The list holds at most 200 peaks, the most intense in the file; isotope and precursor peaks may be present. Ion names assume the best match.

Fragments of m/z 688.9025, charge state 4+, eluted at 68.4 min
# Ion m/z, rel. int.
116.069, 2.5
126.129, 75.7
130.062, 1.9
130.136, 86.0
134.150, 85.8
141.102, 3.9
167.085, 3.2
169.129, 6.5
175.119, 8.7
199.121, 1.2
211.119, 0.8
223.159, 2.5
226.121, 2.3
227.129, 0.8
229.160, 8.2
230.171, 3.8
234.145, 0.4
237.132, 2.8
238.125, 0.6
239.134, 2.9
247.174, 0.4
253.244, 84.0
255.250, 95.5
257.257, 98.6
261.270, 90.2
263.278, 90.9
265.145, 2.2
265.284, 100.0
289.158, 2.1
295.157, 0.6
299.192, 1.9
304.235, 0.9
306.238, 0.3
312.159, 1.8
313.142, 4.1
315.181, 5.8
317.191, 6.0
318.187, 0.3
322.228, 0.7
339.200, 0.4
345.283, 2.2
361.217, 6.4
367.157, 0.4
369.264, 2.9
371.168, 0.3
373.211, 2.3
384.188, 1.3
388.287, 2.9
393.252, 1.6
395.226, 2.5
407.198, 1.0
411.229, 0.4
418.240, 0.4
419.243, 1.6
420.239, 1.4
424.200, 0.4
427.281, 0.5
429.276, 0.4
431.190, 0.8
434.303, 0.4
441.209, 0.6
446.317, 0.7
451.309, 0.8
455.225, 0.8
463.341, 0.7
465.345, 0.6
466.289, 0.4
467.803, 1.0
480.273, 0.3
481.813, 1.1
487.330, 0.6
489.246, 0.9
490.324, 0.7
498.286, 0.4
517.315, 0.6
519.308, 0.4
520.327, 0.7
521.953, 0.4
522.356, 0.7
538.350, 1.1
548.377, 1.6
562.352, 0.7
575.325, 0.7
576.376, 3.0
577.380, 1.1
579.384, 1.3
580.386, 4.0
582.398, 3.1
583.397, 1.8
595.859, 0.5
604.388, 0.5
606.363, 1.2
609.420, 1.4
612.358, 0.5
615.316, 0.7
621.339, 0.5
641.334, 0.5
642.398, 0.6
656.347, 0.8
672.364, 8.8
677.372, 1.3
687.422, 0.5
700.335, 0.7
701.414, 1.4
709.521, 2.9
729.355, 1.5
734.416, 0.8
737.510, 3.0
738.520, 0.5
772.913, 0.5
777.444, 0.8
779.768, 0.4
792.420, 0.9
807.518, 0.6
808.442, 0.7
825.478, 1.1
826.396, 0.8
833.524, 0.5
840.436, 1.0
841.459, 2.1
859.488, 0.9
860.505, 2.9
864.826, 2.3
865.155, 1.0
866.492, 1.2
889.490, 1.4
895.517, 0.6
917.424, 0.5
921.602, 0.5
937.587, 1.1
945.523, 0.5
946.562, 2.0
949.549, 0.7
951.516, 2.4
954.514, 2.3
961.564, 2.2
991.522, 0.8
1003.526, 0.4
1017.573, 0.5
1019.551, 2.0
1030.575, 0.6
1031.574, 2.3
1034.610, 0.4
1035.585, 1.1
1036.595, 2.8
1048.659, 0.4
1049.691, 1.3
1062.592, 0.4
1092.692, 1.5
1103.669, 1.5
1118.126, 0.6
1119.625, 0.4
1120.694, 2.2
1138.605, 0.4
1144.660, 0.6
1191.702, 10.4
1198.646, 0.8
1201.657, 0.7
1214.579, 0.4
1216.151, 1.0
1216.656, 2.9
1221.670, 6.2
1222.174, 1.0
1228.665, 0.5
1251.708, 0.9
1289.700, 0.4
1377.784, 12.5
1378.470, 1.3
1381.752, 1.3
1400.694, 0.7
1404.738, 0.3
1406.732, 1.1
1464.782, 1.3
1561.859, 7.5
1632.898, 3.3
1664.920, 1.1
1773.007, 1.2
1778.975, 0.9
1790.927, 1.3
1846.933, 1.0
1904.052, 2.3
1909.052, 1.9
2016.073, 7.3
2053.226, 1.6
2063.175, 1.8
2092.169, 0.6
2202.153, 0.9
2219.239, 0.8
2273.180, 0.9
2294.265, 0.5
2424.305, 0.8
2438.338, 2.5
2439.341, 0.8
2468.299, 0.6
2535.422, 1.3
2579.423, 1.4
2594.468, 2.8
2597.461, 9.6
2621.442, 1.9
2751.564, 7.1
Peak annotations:
mz,ion
175.119,y1 +R
361.217,y3 +VS
672.364,y6 +PVD
1191.702,y8 +SK(tmtpro)
1377.784,y10 +AD
1464.782,y11 +S
1632.898,y13 +AP
1790.927,y15 +SA
2016.073,y17 +PQ
737.510,b1 +(tmtpro)-K(tmtpro)
369.264,b1(2+)
481.813,b3(2+) +PQ
1120.694,b5 +SA
1561.859,b10
1289.700,y9-NH3
772.913,y12-NH3(2+)
808.442,y13-NH3(2+)
951.516,y16-NH3(2+)
1103.669,b5-NH3
2063.175,b12-H2O
709.521,a1
1092.692,a5
126.129,reporter
130.136,reporter
134.150,reporter
738.520,b1+i
Rank 1: (tmtpro)-K(tmtpro)PQSAAPSADSK(tmtpro)PVDVSR - probable, 90%
Chemical formula: C101[13C]21H205N27[15N]6O37
Calculated mass: 2751.5701 Da
Precursor mass error: +3.9 ppm
Cleavages seen: 9 of 17
Protein: Aminoacyl tRNA synthetase complex-interacting multifunctional protein 1 (A0A8C2QGX2)
Position in protein: 147-164
Neutral mass: 2751.581 Da

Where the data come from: Origin (species): Cricetulus griseus. Recorded for this sample: run type: fraction series; strain: CHO-K1 GS; material: cells; extract: tryptic peptides, high pH reversed-phase fraction; fraction: fraction 3. The proteins had been digested by trypsin. MS/MS acquired on timsTOF Pro.